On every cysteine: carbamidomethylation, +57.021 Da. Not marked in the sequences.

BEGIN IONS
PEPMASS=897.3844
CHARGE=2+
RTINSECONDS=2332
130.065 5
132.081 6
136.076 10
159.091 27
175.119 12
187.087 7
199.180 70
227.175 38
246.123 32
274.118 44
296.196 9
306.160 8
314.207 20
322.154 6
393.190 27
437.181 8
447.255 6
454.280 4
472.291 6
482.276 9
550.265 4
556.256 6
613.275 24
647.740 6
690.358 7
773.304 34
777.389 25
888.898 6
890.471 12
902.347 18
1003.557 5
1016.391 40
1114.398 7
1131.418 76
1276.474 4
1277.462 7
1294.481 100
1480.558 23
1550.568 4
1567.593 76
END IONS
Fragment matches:
y1	175.119
y2	306.160
y3	393.190
y4	556.256
y5	613.275
y6	773.304
y7	902.347
y8	1016.391
y9	1131.418
y10	1294.481
y10 2+	647.740
y11	1480.558
y12	1567.593
b2	227.175
b3	314.207
y9-NH3	1114.398
y10-H2O	1276.474
y10-NH3	1277.462
y12-NH3	1550.568
b3-H2O	296.196
b4-H2O	482.276
a2	199.180
int. SW-CO	246.123
int. SW	274.118
int. SWY	437.181
int. ISWY	550.265
imm(Y)	136.076
imm(W)	159.091
Potential peptides:
1. LISWYDNECGYSMR	secure
Chemical formula: C78H112N20O25S2; Calculated monoisotopic mass: 1792.7549 Da; Share of listed intensity explained: 89%; Cleavages seen: 12 of 13; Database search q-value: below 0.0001; Protein match: Glyceraldehyde-3-phosphate dehydrogenase (NEZAVI_LOCUS9035, A0A9P0HCT7); Location: 307-320; Organism: Nezara viridula; Order not fixed by the main ion series: none

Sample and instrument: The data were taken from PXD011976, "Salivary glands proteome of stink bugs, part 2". The sample comes from Nezara viridula. Sample details: material: salivary glands; sex and stage: mature female; extract: soluble protein extract, trypsin digest. The peptides come from proteins digested with trypsin. Measured on Q Exactive Plus.